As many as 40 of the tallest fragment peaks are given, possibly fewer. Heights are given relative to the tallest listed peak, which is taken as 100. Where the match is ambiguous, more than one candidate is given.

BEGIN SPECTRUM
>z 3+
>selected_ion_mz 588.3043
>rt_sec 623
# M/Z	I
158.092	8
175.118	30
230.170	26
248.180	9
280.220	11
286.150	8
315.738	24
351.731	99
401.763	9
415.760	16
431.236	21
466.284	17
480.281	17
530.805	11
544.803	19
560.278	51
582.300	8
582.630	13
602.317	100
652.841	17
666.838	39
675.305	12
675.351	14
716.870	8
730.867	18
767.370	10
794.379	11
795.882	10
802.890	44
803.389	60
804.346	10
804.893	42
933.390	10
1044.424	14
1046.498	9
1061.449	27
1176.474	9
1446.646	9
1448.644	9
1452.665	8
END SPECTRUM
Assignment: [+229.1629]-K[+229.1629]DQEEDEQQR (99%)
Molecular formula: C66[13C]8H121N19[15N]2O28
Calculated monoisotopic mass: 1761.8899 Da
Precursor mass error: +0.7 ppm
Intensity explained: 63%
Bond coverage: 9 of 9
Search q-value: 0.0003
Protein match: Rab GTPase-binding effector protein 1 (Rabep1, O35550)
Protein positions: 319-328
Order not fixed by the main ion series: none
Peak assignments:
* 175.118 = y1 +R
* 431.236 = y3 +QQ
* 560.278 = y4 +E
* 675.305 = y5 +D
* 804.346 = y6 +E
* 933.390 = y7 +E
* 1061.449 = y8 +Q
* 1176.474 = y9 +D
* 351.731 = b2 2+ +[+229.1629]-K[+229.1629]D
* 415.760 = b3 2+ +Q
* 480.281 = b4 2+ +E
* 544.803 = b5 2+ +E
* 602.317 = b6 2+ +D
* 666.838 = b7 2+ +E
* 730.867 = b8 2+ +Q
* 158.092 = y1-NH3
* 286.150 = y2-NH3
* 1044.424 = y8-NH3
* 582.300 = precursor-H2O 3+
* 582.630 = precursor-NH3 3+
* 230.170 = whole tag

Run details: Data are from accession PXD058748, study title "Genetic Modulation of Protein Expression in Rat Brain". The sample is from Rattus norvegicus. Experimental condition: material: whole brain. Proteolysis: trypsin. How were the spectra acquired? On Orbitrap Fusion, using HCD.